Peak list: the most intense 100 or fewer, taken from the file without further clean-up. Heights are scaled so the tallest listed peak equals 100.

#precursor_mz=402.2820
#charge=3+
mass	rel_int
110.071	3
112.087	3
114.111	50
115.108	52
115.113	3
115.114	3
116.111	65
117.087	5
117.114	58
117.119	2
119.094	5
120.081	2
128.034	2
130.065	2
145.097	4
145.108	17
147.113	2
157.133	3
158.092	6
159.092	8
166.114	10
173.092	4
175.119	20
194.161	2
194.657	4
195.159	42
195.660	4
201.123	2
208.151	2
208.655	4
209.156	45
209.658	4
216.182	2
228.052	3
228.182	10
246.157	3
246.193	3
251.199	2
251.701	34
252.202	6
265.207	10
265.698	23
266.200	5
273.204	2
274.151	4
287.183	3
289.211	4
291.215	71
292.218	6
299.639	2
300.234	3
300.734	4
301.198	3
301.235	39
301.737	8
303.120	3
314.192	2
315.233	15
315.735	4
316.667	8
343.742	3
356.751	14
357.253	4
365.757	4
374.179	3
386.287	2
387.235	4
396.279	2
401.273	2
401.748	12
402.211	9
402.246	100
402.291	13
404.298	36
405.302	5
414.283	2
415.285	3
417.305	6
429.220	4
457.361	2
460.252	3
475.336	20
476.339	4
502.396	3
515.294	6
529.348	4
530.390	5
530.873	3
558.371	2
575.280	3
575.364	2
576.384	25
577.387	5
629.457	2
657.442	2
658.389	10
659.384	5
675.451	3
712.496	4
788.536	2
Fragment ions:
m/z 291.22: y1 +K(itraq4)
m/z 404.30: y2 +I
m/z 475.34: y3 +A
m/z 576.38: y4 +T
m/z 675.45: y5 +V
m/z 788.54: y6 +L
m/z 417.31: b1 +(itraq4)-K(itraq4)
m/z 209.16: b1^2
m/z 530.39: b2 +L
m/z 265.70: b2^2
m/z 629.46: b3 +V
m/z 315.23: b3^2
m/z 365.76: b4^2 +T
m/z 273.20: y1-18
m/z 386.29: y2-18
m/z 558.37: y4-18
m/z 657.44: y5-18
m/z 712.50: b4-18
m/z 356.75: b4-18^2
m/z 502.40: a2
m/z 396.28: precursor-18^3
m/z 145.10: internal-TA-28
m/z 173.09: internal-TA
m/z 201.12: internal-VT
m/z 145.11: intact tag
m/z 114.11: reporter ion
m/z 115.11: reporter ion
m/z 115.11: reporter ion
m/z 115.11: reporter ion
m/z 116.11: reporter ion
m/z 117.11: reporter ion
m/z 117.12: reporter ion
m/z 209.66: b1^2+i
m/z 266.20: b2^2+i
m/z 292.22: y1+i
m/z 315.74: b3^2+i
m/z 357.25: b4-18^2+i
m/z 405.30: y2+i
m/z 476.34: y3+i
m/z 577.39: y4+i
First choice: (itraq4)-K(itraq4)LVTAIK(itraq4)
Estimated confidence: 99%
Molecular formula: C48[13C]9H105N12[15N]3O12; Calculated mass: 1203.8280 Da; Precursor mass error: -3.2 ppm; Matched intensity: 55%; Source protein: Selenoprotein W (Selenow, P63300); Precursor neutral mass: 1203.824 Da

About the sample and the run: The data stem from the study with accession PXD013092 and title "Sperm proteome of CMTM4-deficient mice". organism=Mus musculus. Sample conditions: material: sperm; itraq mix: Cmtm4 knockout and wild type. Protein cleavage by trypsin. Tandem mass spectra were obtained on Q Exactive.